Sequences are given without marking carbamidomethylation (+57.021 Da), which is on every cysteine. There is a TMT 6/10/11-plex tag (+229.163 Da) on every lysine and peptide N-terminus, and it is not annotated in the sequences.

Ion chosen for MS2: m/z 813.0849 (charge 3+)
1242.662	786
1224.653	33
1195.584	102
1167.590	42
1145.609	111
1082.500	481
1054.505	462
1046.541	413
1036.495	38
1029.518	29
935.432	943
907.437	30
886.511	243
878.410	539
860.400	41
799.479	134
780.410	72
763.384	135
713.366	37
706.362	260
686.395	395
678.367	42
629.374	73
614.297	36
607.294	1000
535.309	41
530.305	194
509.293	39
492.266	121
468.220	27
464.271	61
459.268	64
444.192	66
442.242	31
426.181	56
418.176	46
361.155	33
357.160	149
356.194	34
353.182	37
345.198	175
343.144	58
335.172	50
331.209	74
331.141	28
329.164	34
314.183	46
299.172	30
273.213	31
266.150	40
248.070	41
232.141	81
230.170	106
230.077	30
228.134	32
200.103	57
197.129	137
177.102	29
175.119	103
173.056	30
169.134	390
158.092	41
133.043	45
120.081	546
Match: DFDVGDGFIPVCSLGVAQVGR, secure
Modifications: only the fixed ones | Calculated mass: 2436.2310 Da | Precursor error: +0.8 ppm | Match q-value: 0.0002 | From protein: Ryanodine receptor 2 (Ryr2, B0LPN4) | Residues: 1187-1207 | Organism: Rattus norvegicus | Observed mass: 2436.233 Da
Marked peaks:
1242.662	786 y12
1224.653	33 y12-H2O
1195.584	102 b9
1167.590	42 a9
1145.609	111 y11
1082.500	481 b8
1054.505	462 a8
1046.541	413 y10
1036.495	38 n/a
1029.518	29 y10-NH3
935.432	943 b7
907.437	30 a7
886.511	243 y9
878.410	539 b6
860.400	41 b6-H2O
799.479	134 y8
780.410	72 n/a
763.384	135 b5
713.366	37 n/a
706.362	260 b4
686.395	395 y7
678.367	42 a4
629.374	73 y6
614.297	36 PVCSLG internal
607.294	1000 b3
535.309	41 n/a
530.305	194 y5
509.293	39 n/a
492.266	121 b2
468.220	27 n/a
464.271	61 a2
459.268	64 y4
444.192	66 PVCS internal
442.242	31 y4-NH3
426.181	56 n/a
418.176	46 CSLG internal
361.155	33 CSL internal
357.160	149 PVC internal
356.194	34 GVAQ internal
353.182	37 n/a
345.198	175 b1
343.144	58 CSL-H2O internal
335.172	50 n/a
331.209	74 y3
331.141	28 n/a
329.164	34 n/a
314.183	46 y3-NH3
299.172	30 VAQ internal
273.213	31 n/a
266.150	40 n/a
248.070	41 CS internal
232.141	81 y2
230.170	106 whole tag
230.077	30 GDG internal
228.134	32 QV internal
200.103	57 AQ internal
197.129	137 PV internal
177.102	29 n/a
175.119	103 y1
173.056	30 GD internal
169.134	390 PV-CO internal
158.092	41 y1-NH3
133.043	45 C(cam) immonium
120.081	546 F immonium

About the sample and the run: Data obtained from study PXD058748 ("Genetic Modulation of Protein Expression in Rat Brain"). The sample derives from Rattus norvegicus. The sample: material: whole brain. The sample was digested using trypsin. Fragmentation was carried out by HCD, with Orbitrap Fusion as the instrument.